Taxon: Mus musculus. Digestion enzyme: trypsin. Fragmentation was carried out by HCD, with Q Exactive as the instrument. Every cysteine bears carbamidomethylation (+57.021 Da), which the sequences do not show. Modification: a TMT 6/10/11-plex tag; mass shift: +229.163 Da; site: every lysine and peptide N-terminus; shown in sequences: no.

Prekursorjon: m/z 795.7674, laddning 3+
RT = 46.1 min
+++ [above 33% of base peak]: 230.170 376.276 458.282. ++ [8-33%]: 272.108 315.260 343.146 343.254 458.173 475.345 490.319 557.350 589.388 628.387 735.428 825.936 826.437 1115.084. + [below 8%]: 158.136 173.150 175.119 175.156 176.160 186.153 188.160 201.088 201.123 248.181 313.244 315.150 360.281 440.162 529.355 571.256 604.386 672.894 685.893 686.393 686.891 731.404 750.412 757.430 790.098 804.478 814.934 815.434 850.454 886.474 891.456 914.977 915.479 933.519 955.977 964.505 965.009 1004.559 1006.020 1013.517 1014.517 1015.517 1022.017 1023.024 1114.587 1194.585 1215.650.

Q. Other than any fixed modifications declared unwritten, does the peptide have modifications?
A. None.

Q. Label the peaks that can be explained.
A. 376.276 y1, 475.345 y2, 604.386 y3, 735.428 y4, 850.454 y5, 1013.517 y6, 685.893 y7++, 750.412 y8++, 814.934 y9++, 914.977 y11++, 964.505 y12++, 1022.017 y13++, 343.254 b1, 458.282 b2, 557.350 b3, 628.387 b4, 757.430 b5, 886.474 b6, 1015.517 b7, 686.891 b8++, 825.936 b10++, 891.456 b11++, 955.977 b12++, 315.260 a1, 529.355 a3, 790.098 precursor-NH3+++, 201.088 AE internal, 230.170 whole tag, 686.393 y7++ isotope, 815.434 y9++ isotope, 826.437 b10++ isotope, 915.479 y11++ isotope, 965.009 y12++ isotope

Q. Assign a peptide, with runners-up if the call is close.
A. IDVAEEEKYDMEVK 0.99

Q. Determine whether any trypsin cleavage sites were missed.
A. It contains 1, located after K8.